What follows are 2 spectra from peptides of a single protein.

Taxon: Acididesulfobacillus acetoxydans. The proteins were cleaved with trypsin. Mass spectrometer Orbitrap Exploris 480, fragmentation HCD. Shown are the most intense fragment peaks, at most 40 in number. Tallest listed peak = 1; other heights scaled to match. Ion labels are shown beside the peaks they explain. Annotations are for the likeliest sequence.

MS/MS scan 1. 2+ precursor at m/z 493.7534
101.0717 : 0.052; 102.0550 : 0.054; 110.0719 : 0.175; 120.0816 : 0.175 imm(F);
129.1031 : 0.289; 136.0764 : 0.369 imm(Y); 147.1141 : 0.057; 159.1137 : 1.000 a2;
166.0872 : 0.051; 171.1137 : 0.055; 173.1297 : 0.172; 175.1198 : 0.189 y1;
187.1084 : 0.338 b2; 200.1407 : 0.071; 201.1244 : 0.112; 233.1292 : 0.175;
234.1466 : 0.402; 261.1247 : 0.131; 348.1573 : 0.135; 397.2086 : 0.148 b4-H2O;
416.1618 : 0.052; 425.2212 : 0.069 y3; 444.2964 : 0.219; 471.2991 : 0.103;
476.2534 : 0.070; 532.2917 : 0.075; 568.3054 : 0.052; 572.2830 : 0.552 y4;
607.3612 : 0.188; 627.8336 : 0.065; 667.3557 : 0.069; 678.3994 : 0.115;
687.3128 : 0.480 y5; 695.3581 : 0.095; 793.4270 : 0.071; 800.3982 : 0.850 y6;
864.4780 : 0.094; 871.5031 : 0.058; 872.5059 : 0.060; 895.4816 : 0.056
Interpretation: SVLDFSYR
Est. probability: 0.99

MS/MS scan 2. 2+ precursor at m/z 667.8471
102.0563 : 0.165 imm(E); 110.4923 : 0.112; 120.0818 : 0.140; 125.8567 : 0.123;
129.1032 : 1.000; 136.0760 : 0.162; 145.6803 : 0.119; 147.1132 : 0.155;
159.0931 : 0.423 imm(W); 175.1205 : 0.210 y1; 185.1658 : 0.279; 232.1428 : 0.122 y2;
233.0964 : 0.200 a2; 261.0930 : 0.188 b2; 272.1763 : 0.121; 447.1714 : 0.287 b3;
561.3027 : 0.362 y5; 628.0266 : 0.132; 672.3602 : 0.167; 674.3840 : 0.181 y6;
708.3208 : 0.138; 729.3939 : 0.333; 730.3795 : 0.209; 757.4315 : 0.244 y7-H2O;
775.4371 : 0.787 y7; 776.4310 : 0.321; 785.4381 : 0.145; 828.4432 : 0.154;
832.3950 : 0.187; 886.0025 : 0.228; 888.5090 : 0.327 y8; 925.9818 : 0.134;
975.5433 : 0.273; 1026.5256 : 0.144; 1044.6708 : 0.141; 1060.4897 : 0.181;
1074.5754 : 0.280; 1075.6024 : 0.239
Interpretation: MEWITLTIDGR
Est. probability: 0.99

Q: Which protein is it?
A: NADH-quinone oxidoreductase subunit G 2 (DEACI_0614, A0A8S0VWC8).

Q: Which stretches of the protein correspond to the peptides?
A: MEWITLTIDGR (1-11), SVLDFSYR (166-173).

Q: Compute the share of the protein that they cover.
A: Coverage: 19 of 353 residues, 5%.